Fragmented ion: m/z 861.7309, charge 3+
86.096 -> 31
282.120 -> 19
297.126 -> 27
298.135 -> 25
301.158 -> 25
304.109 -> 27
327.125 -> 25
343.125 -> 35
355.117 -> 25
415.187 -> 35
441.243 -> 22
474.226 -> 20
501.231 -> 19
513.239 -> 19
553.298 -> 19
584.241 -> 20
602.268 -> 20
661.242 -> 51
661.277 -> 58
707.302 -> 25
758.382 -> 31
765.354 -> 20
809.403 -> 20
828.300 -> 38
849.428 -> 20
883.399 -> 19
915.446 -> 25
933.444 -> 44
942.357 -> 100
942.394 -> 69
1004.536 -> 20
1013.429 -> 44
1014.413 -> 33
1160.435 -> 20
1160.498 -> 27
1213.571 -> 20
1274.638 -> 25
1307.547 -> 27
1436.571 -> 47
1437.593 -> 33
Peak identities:
y4 501.231
b5 474.226
b10 933.444
b13 +LVE 1274.638
b3-H2O 298.135
b10-H2O 915.446
immonium L/I 86.096
Peptide: ISDTGSAGLMLVEFFAPWC[Carbamidomethyl]GHC[Carbamidomethyl]K
Certainty: low, 60%
Other contenders: something else, low, 40%

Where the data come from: Sample origin: Homo sapiens. Deep one-shot shotgun proteome profiling of an adult human dermal fibroblast cell line using a two-meter monolithic silica C18 capillary column without prefractionation. Triplicate measurements were merged to build a customised protein database for a project on iPS cells. The peptides result from digestion with trypsin. Spectrometer: TripleTOF 5600.